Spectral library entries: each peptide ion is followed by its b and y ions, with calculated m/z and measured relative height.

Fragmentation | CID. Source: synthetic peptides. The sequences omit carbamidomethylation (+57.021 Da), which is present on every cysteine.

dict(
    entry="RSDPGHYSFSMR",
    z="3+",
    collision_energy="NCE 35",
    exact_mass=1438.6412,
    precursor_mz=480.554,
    peaks=[(541.248, 100, "y9++"), (359.167, 47, "b3"), (464.211, 8, "y7++"), (627.292, 6, "y5"), (790.355, 6, "y6"), (325.654, 5, "b6++"), (407.186, 4, "b7++"), (393.191, 2, "y3"), (450.702, 2, "b8++"), (513.242, 2, "b5"), (540.260, 2, "y4"), (650.300, 2, "b6")]
)

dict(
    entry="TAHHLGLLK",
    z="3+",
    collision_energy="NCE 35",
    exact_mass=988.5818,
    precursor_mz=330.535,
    peaks=[(409.256, 100, "y7++"), (444.774, 24, "y8++"), (430.302, 12, "y4"), (173.092, 10, "b2"), (422.245, 10, "b8++"), (272.197, 8, "y5++"), (280.651, 6, "b5++"), (340.726, 6, "y6++"), (365.703, 5, "b7++"), (447.210, 5, "b4"), (543.386, 4, "y5"), (147.113, 3, "y1"), (310.151, 3, "b3"), (224.109, 2, "b4++"), (309.161, 2, "b6++"), (373.281, 2, "y3"), (680.445, 2, "y6"), (260.197, 1, "y2")]
)

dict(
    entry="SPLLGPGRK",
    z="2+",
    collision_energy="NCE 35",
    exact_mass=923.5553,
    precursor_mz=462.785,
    peaks=[(514.310, 100, "y5"), (627.394, 38, "y6"), (298.176, 33, "b3"), (411.260, 26, "b4"), (370.742, 23, "y7++"), (457.288, 22, "y4"), (419.269, 17, "y8++"), (740.478, 12, "y7"), (185.092, 5, "b2"), (389.732, 4, "b8++"), (314.200, 3, "y6++"), (468.282, 3, "b5"), (778.457, 3, "b8"), (257.658, 2, "y5++"), (303.214, 2, "y2")]
)

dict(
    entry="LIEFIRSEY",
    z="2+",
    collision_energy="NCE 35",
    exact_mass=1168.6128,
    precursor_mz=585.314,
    peaks=[(943.452, 100, "y7"), (494.777, 41, "b8++"), (814.409, 40, "y6"), (988.546, 38, "b8"), (227.175, 30, "b2"), (554.257, 28, "y4"), (667.341, 23, "y5"), (503.286, 16, "b4"), (356.218, 14, "b3"), (772.472, 14, "b6"), (182.081, 11, "y1"), (616.370, 9, "b5"), (472.230, 6, "y7++"), (398.156, 5, "y3"), (528.772, 4, "y8++"), (859.504, 4, "b7"), (1056.536, 2, "y8")]
)

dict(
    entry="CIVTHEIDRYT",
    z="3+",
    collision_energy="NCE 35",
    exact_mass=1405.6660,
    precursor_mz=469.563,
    peaks=[(567.283, 100, "y9++"), (517.749, 33, "y8++"), (623.825, 16, "y10++"), (667.341, 16, "y5"), (554.257, 13, "y4"), (370.673, 12, "b6++"), (274.122, 11, "b2"), (796.384, 11, "y6"), (644.311, 8, "b10++"), (439.230, 5, "y3"), (306.152, 4, "b5++"), (611.297, 4, "b5"), (283.129, 3, "y2"), (373.190, 3, "b3"), (398.695, 2, "y6++"), (427.215, 2, "b7++"), (740.340, 2, "b6"), (562.779, 1, "b9++")]
)

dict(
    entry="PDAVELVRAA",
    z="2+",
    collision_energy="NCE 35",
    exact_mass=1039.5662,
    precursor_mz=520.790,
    peaks=[(414.751, 100, "y8++"), (658.388, 85, "y6"), (828.494, 48, "y8"), (440.748, 44, "b8++"), (476.267, 30, "b9++"), (416.262, 28, "y4"), (529.346, 27, "y5"), (284.124, 23, "b3"), (383.193, 20, "b4"), (757.457, 20, "y7"), (213.087, 19, "b2"), (512.235, 18, "b5"), (317.193, 14, "y3"), (625.319, 12, "b6"), (724.388, 10, "b7"), (943.521, 9, "y9"), (379.232, 2, "y7++"), (472.264, 2, "y9++"), (880.489, 2, "b8")]
)

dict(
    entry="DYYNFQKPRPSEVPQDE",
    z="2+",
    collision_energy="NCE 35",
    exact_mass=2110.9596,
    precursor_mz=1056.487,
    peaks=[(982.961, 100, "b16++"), (1153.548, 96, "y10"), (1624.775, 47, "b13"), (998.974, 45, "y16++"), (488.199, 33, "y4"), (1281.643, 31, "y11"), (925.447, 16, "b15++"), (703.272, 15, "b5"), (1212.580, 13, "b9"), (1525.707, 12, "b12"), (835.910, 9, "y14++"), (917.442, 9, "y15++"), (900.395, 8, "y8"), (812.891, 7, "b13++"), (1409.702, 7, "y12"), (831.331, 6, "b6"), (1556.770, 5, "y13"), (587.267, 4, "y5"), (556.204, 3, "b4"), (861.418, 3, "b14++"), (959.426, 3, "b7"), (442.161, 2, "b3"), (641.325, 2, "y11++"), (705.355, 2, "y12++"), (778.889, 2, "y13++"), (1670.813, 2, "y14"), (763.357, 1, "b12++"), (803.342, 1, "y7")]
)

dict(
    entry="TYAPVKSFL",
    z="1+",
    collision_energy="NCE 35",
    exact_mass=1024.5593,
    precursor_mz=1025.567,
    peaks=[(690.419, 100, "y6"), (894.472, 54, "b8"), (761.456, 44, "y7"), (747.404, 41, "b7"), (494.297, 29, "y4"), (532.277, 13, "b5"), (660.372, 9, "b6"), (336.155, 2, "b3"), (433.208, 2, "b4"), (593.366, 2, "y5")]
)

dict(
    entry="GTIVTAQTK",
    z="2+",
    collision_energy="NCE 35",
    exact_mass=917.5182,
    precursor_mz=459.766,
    peaks=[(548.304, 100, "y5"), (647.372, 81, "y6"), (371.229, 57, "b4"), (447.256, 44, "y4"), (380.732, 43, "y7++"), (760.456, 22, "y7"), (472.277, 19, "b5"), (272.160, 17, "b3"), (248.160, 15, "y2"), (376.219, 15, "y3"), (671.372, 13, "b7"), (543.314, 11, "b6"), (772.420, 8, "b8"), (159.076, 7, "b2"), (147.113, 5, "y1"), (431.256, 3, "y8++")]
)

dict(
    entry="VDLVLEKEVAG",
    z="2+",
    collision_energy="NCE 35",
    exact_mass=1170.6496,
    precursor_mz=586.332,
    peaks=[(1025.588, 100, "b9"), (548.816, 98, "b10++"), (745.409, 93, "y7"), (540.339, 44, "b5"), (632.325, 43, "y6"), (513.297, 36, "b9++"), (427.255, 34, "b4"), (328.187, 33, "b3"), (669.382, 32, "b6"), (926.519, 30, "b8"), (503.282, 23, "y5"), (844.477, 21, "y8"), (399.242, 15, "b7++"), (479.284, 12, "y9++"), (463.763, 9, "b8++"), (957.562, 9, "y9"), (797.477, 5, "b7"), (215.103, 4, "b2"), (246.145, 3, "y3"), (375.187, 3, "y4"), (536.798, 3, "y10++"), (422.742, 2, "y8++"), (373.208, 1, "y7++")]
)

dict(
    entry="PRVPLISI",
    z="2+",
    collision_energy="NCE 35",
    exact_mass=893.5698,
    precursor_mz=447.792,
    peaks=[(676.450, 100, "b6"), (219.134, 61, "y2"), (382.245, 42, "b7++"), (763.482, 29, "b7"), (563.366, 15, "b5"), (353.230, 13, "b3"), (542.355, 12, "y5"), (254.161, 6, "b2"), (332.218, 6, "y3"), (338.729, 6, "b6++"), (132.102, 5, "y1"), (641.423, 5, "y6")]
)

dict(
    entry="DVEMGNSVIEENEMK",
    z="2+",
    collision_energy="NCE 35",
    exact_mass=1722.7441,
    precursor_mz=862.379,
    peaks=[(892.408, 100, "y7"), (779.324, 88, "y6"), (1249.573, 53, "y11"), (755.332, 48, "y13++"), (1078.509, 42, "y9"), (650.281, 30, "y5"), (945.435, 29, "b9"), (832.351, 26, "b8"), (991.477, 26, "y8"), (1380.613, 24, "y12"), (690.810, 23, "y12++"), (521.239, 22, "y4"), (1192.551, 21, "y10"), (1074.477, 17, "b10"), (733.282, 15, "b7"), (1203.520, 15, "b11"), (344.145, 13, "b3"), (646.250, 11, "b6"), (1446.605, 10, "b13"), (1577.646, 9, "b14"), (475.186, 7, "b4"), (532.207, 7, "b5"), (1317.563, 7, "b12"), (407.196, 5, "y3"), (625.290, 5, "y11++"), (804.866, 5, "y14++"), (278.153, 3, "y2"), (1509.656, 3, "y13"), (446.708, 1, "y7++")]
)